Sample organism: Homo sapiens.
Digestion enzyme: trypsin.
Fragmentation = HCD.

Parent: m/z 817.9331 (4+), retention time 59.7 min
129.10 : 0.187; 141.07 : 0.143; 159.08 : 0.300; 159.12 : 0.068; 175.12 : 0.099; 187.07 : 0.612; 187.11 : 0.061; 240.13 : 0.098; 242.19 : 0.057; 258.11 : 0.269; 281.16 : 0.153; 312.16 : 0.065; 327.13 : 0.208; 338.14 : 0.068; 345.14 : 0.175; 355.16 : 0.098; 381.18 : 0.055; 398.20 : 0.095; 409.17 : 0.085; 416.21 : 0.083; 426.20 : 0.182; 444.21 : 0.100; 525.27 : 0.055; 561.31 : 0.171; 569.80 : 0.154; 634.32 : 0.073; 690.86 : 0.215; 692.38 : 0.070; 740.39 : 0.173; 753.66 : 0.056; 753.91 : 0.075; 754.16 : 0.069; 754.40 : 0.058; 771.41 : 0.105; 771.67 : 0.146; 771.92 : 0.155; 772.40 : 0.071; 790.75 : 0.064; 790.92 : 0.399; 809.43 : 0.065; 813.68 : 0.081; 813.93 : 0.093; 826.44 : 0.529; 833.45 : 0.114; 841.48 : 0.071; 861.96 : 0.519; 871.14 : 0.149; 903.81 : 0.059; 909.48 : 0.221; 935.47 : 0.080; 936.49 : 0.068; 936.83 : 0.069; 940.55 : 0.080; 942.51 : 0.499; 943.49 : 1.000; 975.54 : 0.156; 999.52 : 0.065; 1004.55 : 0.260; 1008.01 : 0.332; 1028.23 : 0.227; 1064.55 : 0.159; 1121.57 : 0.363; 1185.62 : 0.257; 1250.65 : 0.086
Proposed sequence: GEASVVDLKKNLEYAATVLESVYIDETRR 99%
Elemental formula: C143H234N38O49; Calculated monoisotopic mass: 3267.6987 Da; Error: +1.4 ppm; Protein: Dual specificity calcium/calmodulin-dependent 3',5'-cyclic nucleotide phosphodiesterase 1C (PDE1C, Q14123); Location: 54-82; Order taken from the database: G1-E2, S21-D25, E26-R28
Ions assigned:
129.10 : 0.187 [unknown]; 141.07 : 0.143 [unknown]; 159.08 : 0.300 [a2]; 159.12 : 0.068 [unknown]; 175.12 : 0.099 [y1]; 187.07 : 0.612 [b2]; 187.11 : 0.061 [int SV]; 240.13 : 0.098 [unknown]; 242.19 : 0.057 [int LK]; 258.11 : 0.269 [b3]; 281.16 : 0.153 [y4²⁺]; 312.16 : 0.065 [unknown]; 327.13 : 0.208 [b4-H2O]; 338.14 : 0.068 [unknown]; 345.14 : 0.175 [b4]; 355.16 : 0.098 [unknown]; 381.18 : 0.055 [unknown]; 398.20 : 0.095 [unknown]; 409.17 : 0.085 [unknown]; 416.21 : 0.083 [a5]; 426.20 : 0.182 [b5-H2O]; 444.21 : 0.100 [b5]; 525.27 : 0.055 [b6-H2O]; 561.31 : 0.171 [y4]; 569.80 : 0.154 [y9²⁺]; 634.32 : 0.073 [y10²⁺]; 690.86 : 0.215 [y11²⁺]; 692.38 : 0.070 [b13²⁺]; 740.39 : 0.173 [y12²⁺]; 753.66 : 0.056 [y26⁴⁺]; 753.91 : 0.075 [y26⁴⁺ isotope]; 754.16 : 0.069 [y26⁴⁺ 2nd isotope]; 754.40 : 0.058 [unknown]; 771.41 : 0.105 [y6-H2O]; 771.67 : 0.146 [unknown]; 771.92 : 0.155 [unknown]; 772.40 : 0.071 [unknown]; 790.75 : 0.064 [y20³⁺]; 790.92 : 0.399 [y13²⁺]; 809.43 : 0.065 [b15²⁺]; 813.68 : 0.081 [precursor-NH3⁴⁺]; 813.93 : 0.093 [precursor-NH3⁴⁺ isotope]; 826.44 : 0.529 [y14²⁺]; 833.45 : 0.114 [y21³⁺]; 841.48 : 0.071 [unknown]; 861.96 : 0.519 [y15²⁺]; 871.14 : 0.149 [y22³⁺]; 903.81 : 0.059 [unknown]; 909.48 : 0.221 [y23³⁺]; 935.47 : 0.080 [y7-NH3]; 936.49 : 0.068 [b18-NH3²⁺]; 936.83 : 0.069 [unknown]; 940.55 : 0.080 [unknown]; 942.51 : 0.499 [y24³⁺]; 943.49 : 1.000 [y16²⁺]; 975.54 : 0.156 [y25³⁺]; 999.52 : 0.065 [unknown]; 1004.55 : 0.260 [y26³⁺]; 1008.01 : 0.332 [y17²⁺]; 1028.23 : 0.227 [y27³⁺]; 1064.55 : 0.159 [y18²⁺]; 1121.57 : 0.363 [y19²⁺]; 1185.62 : 0.257 [y20²⁺]; 1250.65 : 0.086 [unknown]